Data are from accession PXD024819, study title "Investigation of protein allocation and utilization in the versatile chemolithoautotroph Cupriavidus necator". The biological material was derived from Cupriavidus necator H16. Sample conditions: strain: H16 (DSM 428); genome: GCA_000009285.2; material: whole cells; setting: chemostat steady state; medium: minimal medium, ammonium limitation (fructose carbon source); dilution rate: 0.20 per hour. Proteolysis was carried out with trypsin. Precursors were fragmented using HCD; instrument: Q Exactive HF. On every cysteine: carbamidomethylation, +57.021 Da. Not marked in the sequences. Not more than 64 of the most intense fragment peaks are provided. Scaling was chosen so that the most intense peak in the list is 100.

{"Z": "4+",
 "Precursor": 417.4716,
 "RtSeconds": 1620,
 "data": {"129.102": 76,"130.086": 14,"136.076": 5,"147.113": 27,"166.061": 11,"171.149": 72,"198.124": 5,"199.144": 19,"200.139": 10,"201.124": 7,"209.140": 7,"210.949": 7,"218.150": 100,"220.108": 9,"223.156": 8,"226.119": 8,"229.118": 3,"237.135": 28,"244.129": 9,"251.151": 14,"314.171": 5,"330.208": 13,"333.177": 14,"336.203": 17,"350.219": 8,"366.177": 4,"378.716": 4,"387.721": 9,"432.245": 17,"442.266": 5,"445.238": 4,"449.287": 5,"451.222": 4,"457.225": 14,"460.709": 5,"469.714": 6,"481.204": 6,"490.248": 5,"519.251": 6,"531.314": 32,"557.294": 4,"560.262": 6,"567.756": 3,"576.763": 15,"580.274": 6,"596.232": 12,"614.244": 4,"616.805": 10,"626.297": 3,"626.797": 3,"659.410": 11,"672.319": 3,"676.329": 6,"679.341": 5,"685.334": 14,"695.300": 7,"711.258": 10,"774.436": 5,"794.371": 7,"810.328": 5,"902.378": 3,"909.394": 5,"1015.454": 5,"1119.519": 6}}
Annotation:
- 147.113: y1+ +K
- 218.150: y2+ +A
- 333.177: y3+ +D
- 432.245: y4+ +V
- 531.314: y5+ +V
- 659.410: y6+ +K
- 330.208: y6++
- 774.436: y7+ +N[Deamidated]
- 387.721: y7++
- 445.238: y8++ +D
- 1119.519: y10+ +DD
- 560.262: y10++
- 616.805: y11++ +L
- 685.334: y12++ +H
- 457.225: y12+++
- 490.248: y13+++ +V
- 199.144: b2+ +VV
- 129.102: y1-H2O+
- 130.086: y1-NH3+
- 200.139: y2-H2O+
- 201.124: y2-NH3+
- 378.716: y7-H2O++
- 676.329: y12-H2O++
- 171.149: a2+
- 209.140: int(VH-CO)
- 223.156: int(HL-CO)
- 229.118: int(LD)
- 237.135: int(VH)
- 244.129: int(N[Deamidated]K)
- 251.151: int(HL)
- 314.171: int(VVD)
- 336.203: int(VVH)
- 350.219: int(VHL)
- 366.177: int(HLD)
- 442.266: int(N[Deamidated]KVV)
- 449.287: int(VVHL)
- 481.204: int(HLDD)
Hits:
1. VVVHLDDDN[Deamidated]KVVDAK 99%
Modifications: deamidation on N9
Formula: C72H119N19O26
Calculated mass: 1665.8574 Da
Mass error: -0.0 ppm
Share of listed intensity explained: 78%
Backbone bonds with an ion: 12 of 14
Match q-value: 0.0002
From protein: NAD-reducing hydrogenase HoxS subunit beta (hoxH, P22320)
Taxon: Cupriavidus necator
Observed mass: 1665.857 Da
Order not fixed by the main ion series: none